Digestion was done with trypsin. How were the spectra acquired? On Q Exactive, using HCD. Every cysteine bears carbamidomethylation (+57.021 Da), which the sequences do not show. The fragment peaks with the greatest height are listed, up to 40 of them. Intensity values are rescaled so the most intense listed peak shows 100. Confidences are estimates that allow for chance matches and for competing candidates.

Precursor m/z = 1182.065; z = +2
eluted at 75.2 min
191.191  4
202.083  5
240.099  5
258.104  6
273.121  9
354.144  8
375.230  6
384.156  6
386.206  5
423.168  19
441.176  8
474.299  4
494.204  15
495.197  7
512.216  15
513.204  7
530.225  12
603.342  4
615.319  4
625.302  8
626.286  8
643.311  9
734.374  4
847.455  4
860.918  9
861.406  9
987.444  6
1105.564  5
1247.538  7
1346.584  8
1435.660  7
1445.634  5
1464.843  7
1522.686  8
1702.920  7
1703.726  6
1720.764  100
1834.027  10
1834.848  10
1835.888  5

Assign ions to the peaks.
1720.764 = y(15); 512.216 = b(5)-H2O; 530.225 = b(5); 643.311 = b(6); 273.121 = internal NSA; 441.176 = b(4)-H2O; 354.144 = b(3)-H2O; 626.286 = b(6)-NH3; 1522.686 = y(13); 625.302 = b(6)-H2O; 1435.660 = y(12); 258.104 = b(2); 375.230 = y(3); 386.206 = internal NSAL; 240.099 = b(2)-H2O; 202.083 = internal NS; 1105.564 = y(9); 603.342 = y(5); 847.455 = y(7); 734.374 = y(6); 474.299 = y(4)

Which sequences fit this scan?
EQNSALPTSSQDEELMEVVEK (confidence 99%)

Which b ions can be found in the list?
b2, b5 and b6.

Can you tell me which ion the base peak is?
The peak at m/z 1720.764 is assigned to y(15), which represents the last 15 residues (PTSSQDEELMEVVEK), charge 1+.

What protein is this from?
Serine/arginine repetitive matrix protein 2 (SRRM2, Q9UQ35), residues 1224 to 1244.

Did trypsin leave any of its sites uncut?
None were missed.